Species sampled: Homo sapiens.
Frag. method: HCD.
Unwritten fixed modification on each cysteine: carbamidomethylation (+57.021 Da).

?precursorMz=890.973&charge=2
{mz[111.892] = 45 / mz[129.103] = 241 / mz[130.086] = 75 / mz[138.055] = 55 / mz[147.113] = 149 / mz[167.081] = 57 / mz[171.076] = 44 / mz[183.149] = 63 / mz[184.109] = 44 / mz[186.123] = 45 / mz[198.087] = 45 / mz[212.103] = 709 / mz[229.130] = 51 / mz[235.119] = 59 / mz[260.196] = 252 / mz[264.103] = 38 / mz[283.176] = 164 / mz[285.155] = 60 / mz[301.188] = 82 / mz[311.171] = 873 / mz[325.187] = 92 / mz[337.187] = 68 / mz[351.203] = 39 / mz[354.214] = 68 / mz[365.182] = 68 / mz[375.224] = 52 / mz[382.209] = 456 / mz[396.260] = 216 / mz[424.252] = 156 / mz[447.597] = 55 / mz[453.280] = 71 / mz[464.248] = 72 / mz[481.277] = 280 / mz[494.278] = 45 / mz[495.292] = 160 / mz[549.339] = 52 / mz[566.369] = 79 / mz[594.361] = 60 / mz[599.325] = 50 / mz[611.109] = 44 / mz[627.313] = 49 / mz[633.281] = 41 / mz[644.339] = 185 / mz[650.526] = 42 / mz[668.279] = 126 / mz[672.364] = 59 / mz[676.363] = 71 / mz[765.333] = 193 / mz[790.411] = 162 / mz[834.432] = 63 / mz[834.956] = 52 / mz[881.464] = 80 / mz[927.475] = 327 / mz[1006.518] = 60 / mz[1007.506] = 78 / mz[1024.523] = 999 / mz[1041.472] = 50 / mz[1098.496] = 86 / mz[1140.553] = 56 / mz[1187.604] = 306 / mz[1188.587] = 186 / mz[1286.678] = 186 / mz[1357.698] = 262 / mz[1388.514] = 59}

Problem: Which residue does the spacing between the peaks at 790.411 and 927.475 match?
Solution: With a residue mass of 137.059, histidine (H) matches the gap of 137.064.

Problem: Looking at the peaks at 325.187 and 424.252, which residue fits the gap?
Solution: Between the peaks lies a gap of 99.065, matching valine (V), for which the residue mass is 99.068.

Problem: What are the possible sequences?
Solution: {"IPNVAVYPHNGMIDLK": "99%"}

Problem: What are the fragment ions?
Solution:
y1-18: 129.103
y1-17: 130.086
y1: 147.113
a2: 183.149
y2: 260.196
int NVA: 285.155
int PNV: 311.171
b3: 325.187
y3: 375.224
int PNVA: 382.209
a4: 396.260
b4: 424.252
int PNVAV: 481.277
b5: 495.292
a6: 566.369
b6: 594.361
int PNVAVY: 644.339
y6: 676.363
y7: 790.411
y15^2+: 834.432
y8: 927.475
y9-18: 1006.518
y9-17: 1007.506
y9: 1024.523
y12: 1357.698

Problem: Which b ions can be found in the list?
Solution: b3, b4, b5 and b6.

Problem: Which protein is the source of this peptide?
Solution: Sodium/potassium-transporting ATPase subunit beta-3 (ATP1B3, P54709), residues 198 to 213.